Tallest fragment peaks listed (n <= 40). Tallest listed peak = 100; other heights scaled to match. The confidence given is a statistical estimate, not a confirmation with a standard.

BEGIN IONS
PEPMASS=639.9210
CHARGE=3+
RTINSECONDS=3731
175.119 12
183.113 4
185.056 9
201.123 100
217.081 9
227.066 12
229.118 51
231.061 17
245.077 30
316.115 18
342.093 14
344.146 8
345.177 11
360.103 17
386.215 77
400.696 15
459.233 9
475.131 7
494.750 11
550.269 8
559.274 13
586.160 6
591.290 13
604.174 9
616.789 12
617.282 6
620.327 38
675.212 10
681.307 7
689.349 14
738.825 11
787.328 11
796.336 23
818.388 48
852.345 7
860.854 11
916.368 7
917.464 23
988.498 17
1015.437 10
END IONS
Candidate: VEDDEDEAVES(+79.97)PHPNR
How sure: almost certain, 99%
PTMs: phosphorylation on S11; Elemental formula: C74H113N22O36P; Matched intensity: 88%; Bond coverage: 8 of 15; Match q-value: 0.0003; Protein: MFS domain-containing protein (mct-4, H2L0E6); Protein positions: 277-292; Organism: Caenorhabditis elegans
Matched peaks: 175.119 y1, 386.215 y3, 620.327 y5, 787.328 y6, 916.368 y7, 1015.437 y8, 229.118 b2, 344.146 b3, 689.349 y6-H3PO4, 345.177 y6-H3PO4++, 818.388 y7-H3PO4, 917.464 y8-H3PO4, 459.233 y8-H3PO4++, 988.498 y9-H3PO4, 494.750 y9-H3PO4++, 559.274 y10-H3PO4++, 616.789 y11-H3PO4++, 681.307 y12-H3PO4++, 738.825 y13-H3PO4++, 796.336 y14-H3PO4++, 860.854 y15-H3PO4++, 201.123 a2, 217.081 int. ED-CO, 227.066 int. ED-H2O, 231.061 int. DD, 245.077 int. ED, 316.115 int. DEA, 342.093 int. EDD-H2O, 360.103 int. EDD, 475.131 int. DDED

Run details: The sample material stems from Caenorhabditis elegans. Experimental condition: material: whole animals, neuronal proteins labelled by TurboID; genotype: pan-neuronal pkc-1(A160E) gain of function; pan-neuronal TurboID; time: young adult; extract: streptavidin-enriched proteins, phosphopeptides. Digestion was done with trypsin. For these measurements the instrument was Q Exactive HF and fragmentation was done by HCD.